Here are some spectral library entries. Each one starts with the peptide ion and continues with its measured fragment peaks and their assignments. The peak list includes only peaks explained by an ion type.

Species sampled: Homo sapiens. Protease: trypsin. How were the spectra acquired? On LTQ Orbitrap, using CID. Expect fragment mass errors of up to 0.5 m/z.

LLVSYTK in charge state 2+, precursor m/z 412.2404
199.17 29 a2
227.22 24 b2
326.43 3 b3
498.30 13 y4
576.43 5 b5
597.42 100 y5
710.55 4 y6
Confidence: 0.95

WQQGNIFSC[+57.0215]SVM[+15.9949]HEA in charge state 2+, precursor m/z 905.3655
298.24 11 b2-NH3
315.33 13 b2
356.37 9 y3
503.36 9 y4
597.43 13 b5-NH3
689.51 12 y6
710.60 17 b6-NH3
727.60 10 b6
748.56 13 y13++
812.79 9 y14++
849.48 21 y7
861.24 21 b14++
874.57 16 b7
936.52 55 y8
937.46 21 y8 iso1
1083.53 100 y9
1084.51 32 y9 iso1
1196.58 18 y10
1367.64 32 y12
1368.65 14 y12 iso1
1478.72 25 y13-NH3
1479.70 12 y13-NH3 iso1
1495.73 21 y13
1496.72 15 y13 iso1
Confidence: 0.99

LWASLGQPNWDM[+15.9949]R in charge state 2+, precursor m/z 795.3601
300.31 6 b2
322.36 4 y2
437.35 4 y3
543.46 4 a5
553.40 8 b5-H2O
571.41 8 b5
572.48 4 b5 iso1
623.45 4 y4
738.52 17 b7-H2O
756.58 17 b7
834.47 100 y6
835.49 54 y6 iso1
945.51 4 y7-NH3
962.51 8 y7
967.71 4 b9
1002.54 3 y8-NH3
1019.53 40 y8
1132.64 6 y9
1219.69 6 y10
1290.56 6 y11
Confidence: 0.99